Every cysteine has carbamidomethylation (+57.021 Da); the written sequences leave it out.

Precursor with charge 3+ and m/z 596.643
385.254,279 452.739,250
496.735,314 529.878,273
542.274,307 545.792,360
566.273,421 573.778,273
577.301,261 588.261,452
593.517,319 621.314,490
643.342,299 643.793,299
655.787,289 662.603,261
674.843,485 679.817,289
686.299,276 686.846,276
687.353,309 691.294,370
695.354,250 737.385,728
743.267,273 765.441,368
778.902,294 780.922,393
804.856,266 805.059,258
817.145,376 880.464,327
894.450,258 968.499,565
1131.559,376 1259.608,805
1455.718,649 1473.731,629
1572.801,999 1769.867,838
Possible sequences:
1. SQVTIEYSDDHKPIR (probable, 90%)
Monoisotopic mass: 1786.8850 Da; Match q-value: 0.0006; Protein match: S-adenosylmethionine synthase (metK, A0A3M7LEA7); Species: Chryseobacterium nematophagum; Observed mass: 1786.907 Da
Annotation:
- y3+ +PIR, 385.254
- y6+ +DHK, 765.441
- y7+ +D, 880.464
- y10+ +EYS, 1259.608
- y11++ +I, 686.846
- y12+ +T, 1473.731
- y12++, 737.385
- y13+ +V, 1572.801
- y12-H2O+, 1455.718
- prec++, 894.450
- y11++ M+1, 687.353

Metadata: Taxon: Chryseobacterium nematophagum. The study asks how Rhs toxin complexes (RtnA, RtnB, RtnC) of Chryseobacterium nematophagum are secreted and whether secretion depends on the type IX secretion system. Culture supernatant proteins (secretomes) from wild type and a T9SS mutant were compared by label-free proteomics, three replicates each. Conditions of this sample: material: culture supernatant (secreted proteins); time: overnight culture; extract: TCA precipitation. The protein sample was treated with trypsin for digestion. Recorded on timsTOF HT.